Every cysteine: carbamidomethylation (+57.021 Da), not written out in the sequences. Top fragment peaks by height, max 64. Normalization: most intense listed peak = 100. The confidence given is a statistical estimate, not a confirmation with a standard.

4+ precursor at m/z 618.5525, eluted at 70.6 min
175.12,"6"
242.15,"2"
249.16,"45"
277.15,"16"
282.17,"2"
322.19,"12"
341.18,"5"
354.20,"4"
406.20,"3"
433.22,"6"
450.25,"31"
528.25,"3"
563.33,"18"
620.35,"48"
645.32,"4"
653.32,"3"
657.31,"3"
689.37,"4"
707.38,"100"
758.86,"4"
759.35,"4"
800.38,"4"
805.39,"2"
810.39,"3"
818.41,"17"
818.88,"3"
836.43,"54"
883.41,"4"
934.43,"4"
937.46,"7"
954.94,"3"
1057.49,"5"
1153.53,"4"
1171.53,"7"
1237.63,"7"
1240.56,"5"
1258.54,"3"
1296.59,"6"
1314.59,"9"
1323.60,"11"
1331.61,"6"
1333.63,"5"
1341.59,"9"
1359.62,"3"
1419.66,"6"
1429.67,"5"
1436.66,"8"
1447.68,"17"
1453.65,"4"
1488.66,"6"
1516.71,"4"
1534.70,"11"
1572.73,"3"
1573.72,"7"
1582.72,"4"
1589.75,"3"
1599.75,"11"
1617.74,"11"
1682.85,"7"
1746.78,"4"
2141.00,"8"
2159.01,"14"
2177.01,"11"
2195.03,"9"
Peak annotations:
mz,ion
175.12,y(1)+ +R
322.19,y(2)+ +F
450.25,y(3)+ +Q
563.33,y(4)+ +L
282.17,y(4)++
620.35,y(5)+ +G
707.38,y(6)+ +S
354.20,y(6)++
836.43,y(7)+ +E
1237.63,y(11)+
2195.03,y(19)+
277.15,b(2)+ +YL
406.20,b(3)+ +E
805.39,b(6)+ +ENR
934.43,b(7)+ +E
1333.63,b(11)+
1447.68,b(12)+ +N
1534.70,b(13)+ +S
954.94,b(17)++
433.22,y(3)-NH3+
689.37,y(6)-H2O+
818.41,y(7)-H2O+
2177.01,y(19)-H2O+
1429.67,b(12)-H2O+
1516.71,b(13)-H2O+
758.86,b(13)-H2O++
759.35,b(13)-NH3++
1617.74,b(14)-H2O+
249.16,a(2)+
242.15,internal-LQ
Peptide matches:
1) YLEENREKDGVNSTESGLQFR, probability 99%
Mods: none
Calculated monoisotopic mass: 2470.1724 Da
Error: +3.4 ppm
Share of listed intensity explained: 71%
Precursor neutral mass: 2470.181 Da

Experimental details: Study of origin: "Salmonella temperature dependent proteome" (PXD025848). This one is from Salmonella enterica subsp. enterica serovar Typhimurium str. 14028S. Sample conditions: strain: 14028s (NCTC 12023); genotype: wild type; material: whole cell lysate; treatment: growth temperature 20 °C; medium: LB medium. Peptides were produced with trypsin as the protease. MS used: Q Exactive.